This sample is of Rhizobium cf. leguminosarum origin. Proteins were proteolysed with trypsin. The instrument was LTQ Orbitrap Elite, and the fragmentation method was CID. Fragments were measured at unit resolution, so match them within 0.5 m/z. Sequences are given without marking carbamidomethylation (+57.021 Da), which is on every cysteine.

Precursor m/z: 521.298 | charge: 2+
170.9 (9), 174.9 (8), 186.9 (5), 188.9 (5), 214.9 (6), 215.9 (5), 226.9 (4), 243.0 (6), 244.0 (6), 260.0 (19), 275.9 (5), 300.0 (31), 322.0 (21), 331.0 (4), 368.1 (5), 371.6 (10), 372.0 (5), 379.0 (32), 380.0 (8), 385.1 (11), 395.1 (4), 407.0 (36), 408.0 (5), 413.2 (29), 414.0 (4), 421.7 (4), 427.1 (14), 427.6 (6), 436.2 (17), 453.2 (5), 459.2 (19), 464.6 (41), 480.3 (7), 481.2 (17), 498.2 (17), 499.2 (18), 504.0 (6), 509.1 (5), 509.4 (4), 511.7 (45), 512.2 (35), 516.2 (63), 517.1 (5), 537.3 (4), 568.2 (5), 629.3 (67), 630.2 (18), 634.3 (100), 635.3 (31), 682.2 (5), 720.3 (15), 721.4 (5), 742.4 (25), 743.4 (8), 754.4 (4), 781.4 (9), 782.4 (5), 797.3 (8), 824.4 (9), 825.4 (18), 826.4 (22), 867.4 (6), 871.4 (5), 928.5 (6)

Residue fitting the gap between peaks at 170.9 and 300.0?
The separation is 129.1, consistent with glutamate (E) at residue mass 129.0.

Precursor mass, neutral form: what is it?
The expression (m/z − 1.00728) × 2 evaluates to 1040.581 Da.

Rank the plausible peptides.
LGELLGHFR (strong)

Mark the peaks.
y1 +R 174.9; y2 +F 322.0; y3 +H 459.2; y4 +G 516.2; y5 +L 629.3; y6 +L 742.4; y6²⁺ 371.6; y7 +E 871.4; y7²⁺ 436.2; y8 +G 928.5; y8²⁺ 464.6; b2 +LG 170.9; b3 +E 300.0; b4 +L 413.2; b7 +LGH 720.3; b8 +F 867.4; y4-NH3 499.2; b4-H2O 395.1; y4-H2O or a5 498.2; parent-H2O²⁺ 512.2; b4 isotope 414.0; y4 isotope 517.1; y5 isotope 630.2; b7 isotope 721.4; y6 isotope 743.4

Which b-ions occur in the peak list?
b2, b3, b4, b7 and b8.

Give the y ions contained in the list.
y1, y2, y3, y4, y5, y6, y7 and y8.